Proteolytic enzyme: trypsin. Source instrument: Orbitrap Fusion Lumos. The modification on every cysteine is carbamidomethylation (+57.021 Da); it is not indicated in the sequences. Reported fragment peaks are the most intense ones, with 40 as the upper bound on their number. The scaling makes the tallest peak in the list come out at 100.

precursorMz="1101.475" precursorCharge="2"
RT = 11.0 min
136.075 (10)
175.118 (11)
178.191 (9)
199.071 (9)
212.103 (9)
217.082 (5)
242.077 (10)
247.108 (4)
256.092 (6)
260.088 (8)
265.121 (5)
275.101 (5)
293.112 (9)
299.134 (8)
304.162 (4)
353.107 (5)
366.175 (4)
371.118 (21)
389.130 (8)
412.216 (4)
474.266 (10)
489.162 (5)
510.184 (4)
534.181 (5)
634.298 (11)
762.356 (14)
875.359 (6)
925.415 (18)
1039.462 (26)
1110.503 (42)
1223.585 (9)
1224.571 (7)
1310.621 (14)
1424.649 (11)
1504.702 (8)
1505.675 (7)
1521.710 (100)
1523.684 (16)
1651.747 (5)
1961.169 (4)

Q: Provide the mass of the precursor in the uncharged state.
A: That works out to 2200.935 Da: (m/z − 1.00728) × 2.

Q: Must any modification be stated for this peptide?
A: Modifications to report: none.

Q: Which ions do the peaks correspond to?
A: 175.118 y1, 304.162 y2, 474.266 y4, 634.298 y5, 762.356 y6, 925.415 y7, 1039.462 y8, 1110.503 y9, 1223.585 y10, 1310.621 y11, 1424.649 y12, 1521.710 y13, 260.088 b3, 389.130 b4, 1504.702 y13-NH3, 242.077 b3-H2O, 371.118 b4-H2O, 534.181 b5-H2O, 199.071 internal SE-H2O, 212.103 internal PN, 217.082 internal SE, 275.101 internal EY-H2O, 293.112 internal EY, 299.134 internal PNS, 412.216 internal PNSL, 136.075 immonium Y

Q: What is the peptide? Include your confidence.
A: DGSEYEPNSLANYQCGLER (near certain)

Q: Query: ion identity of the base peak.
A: m/z 1521.710 = y13; the last 13 residues (PNSLANYQCGLER), charge 1+.

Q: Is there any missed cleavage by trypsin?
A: No site was missed.

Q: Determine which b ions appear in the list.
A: b3 and b4.

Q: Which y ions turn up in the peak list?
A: y1, y2, y4, y5, y6, y7, y8, y9, y10, y11, y12 and y13.